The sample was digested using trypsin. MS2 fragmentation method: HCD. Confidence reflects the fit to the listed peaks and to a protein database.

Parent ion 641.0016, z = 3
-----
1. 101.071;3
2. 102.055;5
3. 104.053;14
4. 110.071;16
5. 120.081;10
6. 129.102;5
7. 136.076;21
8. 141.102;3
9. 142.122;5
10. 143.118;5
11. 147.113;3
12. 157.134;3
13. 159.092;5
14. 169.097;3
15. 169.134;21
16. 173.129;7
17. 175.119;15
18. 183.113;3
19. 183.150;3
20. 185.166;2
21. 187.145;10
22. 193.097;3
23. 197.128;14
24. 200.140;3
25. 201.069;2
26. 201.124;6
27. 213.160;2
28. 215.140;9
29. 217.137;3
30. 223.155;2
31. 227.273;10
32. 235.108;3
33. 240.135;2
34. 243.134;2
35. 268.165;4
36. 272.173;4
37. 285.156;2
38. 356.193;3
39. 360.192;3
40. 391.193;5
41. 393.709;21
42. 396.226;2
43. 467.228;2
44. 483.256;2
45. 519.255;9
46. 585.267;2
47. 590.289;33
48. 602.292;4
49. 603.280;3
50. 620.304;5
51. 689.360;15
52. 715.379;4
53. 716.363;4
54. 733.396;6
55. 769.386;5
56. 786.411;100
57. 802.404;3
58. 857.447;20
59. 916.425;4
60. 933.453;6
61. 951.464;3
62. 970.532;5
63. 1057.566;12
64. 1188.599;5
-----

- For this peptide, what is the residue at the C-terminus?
  R, that is, arginine.

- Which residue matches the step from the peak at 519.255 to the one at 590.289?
  Subtraction gives 71.034, which matches the residue mass of alanine (A) (71.037).

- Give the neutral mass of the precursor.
  Take the m/z, subtract 1.00728, multiply what remains by 3, and you get 1919.983 Da.

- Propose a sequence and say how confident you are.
  LTYAGNLMSLAPVAQSER (0.99)

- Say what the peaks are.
  101.071 → immonium Q
102.055 → immonium E
104.053 → immonium M
136.076 → immonium Y
141.102 → internal AP-CO
169.097 → internal AP
173.129 → internal SL-CO
175.119 → y1
183.113 → internal SL-H2O
187.145 → a2
197.128 → b2-H2O
201.124 → internal SL
215.140 → b2
235.108 → internal YA
268.165 → internal APV
285.156 → internal GNL
356.193 → internal AGNL
360.192 → b3-H2O
391.193 → y3
393.709 → y7^2
396.226 → internal PVAQ
483.256 → internal PVAQS
519.255 → y4
590.289 → y5
602.292 → b6-H2O
603.280 → b6-NH3
620.304 → b6
689.360 → y6
715.379 → b7-H2O
716.363 → b7-NH3
733.396 → b7
769.386 → y7-NH3
786.411 → y7
857.447 → y8
933.453 → b9-H2O
951.464 → b9
970.532 → y9
1057.566 → y10
1188.599 → y11